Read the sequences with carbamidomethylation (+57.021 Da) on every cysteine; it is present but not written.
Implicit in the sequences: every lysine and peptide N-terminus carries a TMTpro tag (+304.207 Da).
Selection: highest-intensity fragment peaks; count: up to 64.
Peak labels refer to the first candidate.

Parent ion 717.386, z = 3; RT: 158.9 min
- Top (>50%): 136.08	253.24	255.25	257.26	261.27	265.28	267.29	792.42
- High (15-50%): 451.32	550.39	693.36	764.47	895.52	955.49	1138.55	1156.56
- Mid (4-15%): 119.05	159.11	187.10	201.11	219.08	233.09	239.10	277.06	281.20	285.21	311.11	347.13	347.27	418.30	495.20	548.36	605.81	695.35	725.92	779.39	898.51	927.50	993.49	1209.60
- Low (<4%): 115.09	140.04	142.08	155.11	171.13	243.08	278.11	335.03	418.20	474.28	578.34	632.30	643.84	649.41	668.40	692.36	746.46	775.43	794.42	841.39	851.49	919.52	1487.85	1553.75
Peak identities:
- immonium Y, 136.08
- b1, 418.30
- y1, 451.32
- y2, 550.39
- b2, 578.34
- b3, 693.36
- b4, 792.42
- y5, 895.52
- a5, 927.50
- b5, 955.49
- b7-H2O, 1138.55
- b7, 1156.56
Best hit: ICDVYNSVMDVVK, 99%
Modifications: only the fixed ones
Share of listed intensity explained: 38%
Bond coverage: 9 of 12
Precursor neutral mass: 2149.136 Da
Order not shown by the fragments: N6-S7, M9-V11

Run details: Sample origin: Cricetulus griseus. Protease for the digest: trypsin. These spectra were measured on timsTOF Pro.